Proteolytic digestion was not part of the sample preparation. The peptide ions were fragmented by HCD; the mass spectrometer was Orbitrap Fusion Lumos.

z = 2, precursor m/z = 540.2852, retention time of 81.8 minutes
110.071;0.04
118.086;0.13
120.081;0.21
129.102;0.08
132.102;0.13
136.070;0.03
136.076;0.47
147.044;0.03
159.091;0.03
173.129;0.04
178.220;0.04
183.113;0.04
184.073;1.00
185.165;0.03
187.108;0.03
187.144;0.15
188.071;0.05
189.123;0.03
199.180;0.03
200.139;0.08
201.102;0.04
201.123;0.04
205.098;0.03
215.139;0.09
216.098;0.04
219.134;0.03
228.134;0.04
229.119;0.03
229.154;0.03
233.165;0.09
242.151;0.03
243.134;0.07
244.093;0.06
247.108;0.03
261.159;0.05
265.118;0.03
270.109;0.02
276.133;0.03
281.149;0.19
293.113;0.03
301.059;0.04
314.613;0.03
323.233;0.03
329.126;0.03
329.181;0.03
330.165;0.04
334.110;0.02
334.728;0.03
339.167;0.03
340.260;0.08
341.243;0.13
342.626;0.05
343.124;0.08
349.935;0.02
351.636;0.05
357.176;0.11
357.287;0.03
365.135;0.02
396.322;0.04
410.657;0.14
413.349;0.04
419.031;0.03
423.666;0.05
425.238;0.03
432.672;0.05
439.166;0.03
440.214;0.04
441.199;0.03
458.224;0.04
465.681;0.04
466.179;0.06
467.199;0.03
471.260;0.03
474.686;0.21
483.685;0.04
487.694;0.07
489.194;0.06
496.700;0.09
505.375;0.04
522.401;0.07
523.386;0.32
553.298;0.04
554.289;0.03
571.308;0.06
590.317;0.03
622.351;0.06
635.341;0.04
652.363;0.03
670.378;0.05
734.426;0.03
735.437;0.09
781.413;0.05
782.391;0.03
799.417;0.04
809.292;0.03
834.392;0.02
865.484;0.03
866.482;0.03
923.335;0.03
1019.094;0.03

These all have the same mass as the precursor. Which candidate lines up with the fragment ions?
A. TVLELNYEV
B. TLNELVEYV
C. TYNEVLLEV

Pick B, TLNELVEYV. Matched fragment ions of the b and y series: 3 for A, 8 for B and 2 for C.

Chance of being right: 0.99
Labelled peaks:
118.086 y1
136.076 imm. Y
187.144 a2
215.139 b2
281.149 y2
329.181 b3
339.167 LNE-H2O internal
357.176 LNE internal
440.214 b4-H2O
441.199 b4-NH3
458.224 b4
553.298 b5-H2O
571.308 b5
652.363 b6-H2O
670.378 b6
781.413 b7-H2O
782.391 b7-NH3
799.417 b7